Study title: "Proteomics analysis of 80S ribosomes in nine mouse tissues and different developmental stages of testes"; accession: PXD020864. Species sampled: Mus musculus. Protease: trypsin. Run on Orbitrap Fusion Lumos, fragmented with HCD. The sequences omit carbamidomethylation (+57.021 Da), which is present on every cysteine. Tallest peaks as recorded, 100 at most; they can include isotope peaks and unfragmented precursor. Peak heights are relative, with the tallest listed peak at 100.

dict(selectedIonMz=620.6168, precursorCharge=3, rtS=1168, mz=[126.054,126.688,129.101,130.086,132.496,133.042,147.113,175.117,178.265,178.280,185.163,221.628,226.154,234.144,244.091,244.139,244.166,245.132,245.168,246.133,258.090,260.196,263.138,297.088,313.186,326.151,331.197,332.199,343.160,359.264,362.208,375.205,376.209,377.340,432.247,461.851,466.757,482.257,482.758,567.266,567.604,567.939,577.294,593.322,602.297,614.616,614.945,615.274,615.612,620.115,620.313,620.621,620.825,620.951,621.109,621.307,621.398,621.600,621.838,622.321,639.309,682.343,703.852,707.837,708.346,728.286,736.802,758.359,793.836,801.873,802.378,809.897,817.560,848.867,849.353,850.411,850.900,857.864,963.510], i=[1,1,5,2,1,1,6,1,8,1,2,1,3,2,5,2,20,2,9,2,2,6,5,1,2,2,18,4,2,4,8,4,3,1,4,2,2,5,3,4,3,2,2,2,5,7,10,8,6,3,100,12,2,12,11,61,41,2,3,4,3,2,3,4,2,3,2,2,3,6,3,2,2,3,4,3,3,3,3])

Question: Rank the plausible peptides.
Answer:
1. CPSTHSEELRDCIQK	firm

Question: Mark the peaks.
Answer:
129.101	y1-H2O
130.086	y1-NH3
133.042	a1
147.113	y1
258.090	b2
466.757	y7 2+
614.616	p-H2O 3+
614.945	p-NH3 3+
615.274	p-NH3 3+ 13C
615.612	p-NH3 3+ 13C2
620.621	p 3+
620.951	p 3+ 13C
639.309	y10 2+
707.837	y11 2+
708.346	y11 2+ 13C
728.286	b12-NH3 2+
736.802	b12 2+
758.359	y12 2+
801.873	y13 2+
802.378	y13 2+ 13C
848.867	b14-NH3 2+
850.411	y14 2+

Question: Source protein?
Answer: Glutamate--cysteine ligase regulatory subunit (Gclm, O09172), residues 35 to 49.

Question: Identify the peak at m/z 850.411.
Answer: m/z 850.411: y14 2+, the last 14 residues (PSTHSEELRDCIQK), charge 2+.

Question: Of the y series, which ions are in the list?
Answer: y1, y7, y10, y11, y12, y13 and y14.